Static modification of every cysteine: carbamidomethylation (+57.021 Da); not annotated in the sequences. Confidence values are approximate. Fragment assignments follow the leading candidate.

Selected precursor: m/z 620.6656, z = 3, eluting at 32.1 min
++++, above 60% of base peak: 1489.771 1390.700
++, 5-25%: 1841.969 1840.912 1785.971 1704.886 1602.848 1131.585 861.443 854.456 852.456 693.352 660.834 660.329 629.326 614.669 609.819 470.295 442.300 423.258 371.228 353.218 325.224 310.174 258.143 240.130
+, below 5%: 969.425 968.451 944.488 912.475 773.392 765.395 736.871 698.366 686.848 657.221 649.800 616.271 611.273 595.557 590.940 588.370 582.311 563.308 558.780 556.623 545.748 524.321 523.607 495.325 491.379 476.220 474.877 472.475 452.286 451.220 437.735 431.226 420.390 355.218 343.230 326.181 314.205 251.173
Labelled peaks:
mz,ion
240.130,b(3)-H2O
258.143,b(3)
310.174,y(2)
314.205,int VTL
353.218,b(4)-H2O
371.228,b(4)
423.258,y(3)
431.226,y(7)++
442.300,a(5)
452.286,b(5)-H2O
470.295,b(5)
609.819,y(10)++
614.669,prec-H2O+++
660.329,y(11)++
660.834,y(11)++ M+1
686.848,y(12)-H2O++
736.871,y(13)-NH3++
852.456,y(15)++
861.443,y(7)
1131.585,y(9)
1390.700,y(12)
1489.771,y(13)
1602.848,y(14)
1785.971,y(16)-NH3
Candidate: GVTLVATSNRPPEDLYK (99%)
Modified residues: none | Chemical formula: C82H134N22O27 | Taxon: Caulobacter vibrioides | Observed mass: 1858.975 Da | Residues the ladder does not order: G1-V2, N9-R10, P11-D14, Y16-K17

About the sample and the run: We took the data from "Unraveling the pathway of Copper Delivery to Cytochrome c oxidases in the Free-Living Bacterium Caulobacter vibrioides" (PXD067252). Derived from Caulobacter vibrioides NA1000. Experimental condition: strain: NA1000; material: whole cells. The protein sample was treated with trypsin for digestion. Instrument | timsTOF Pro.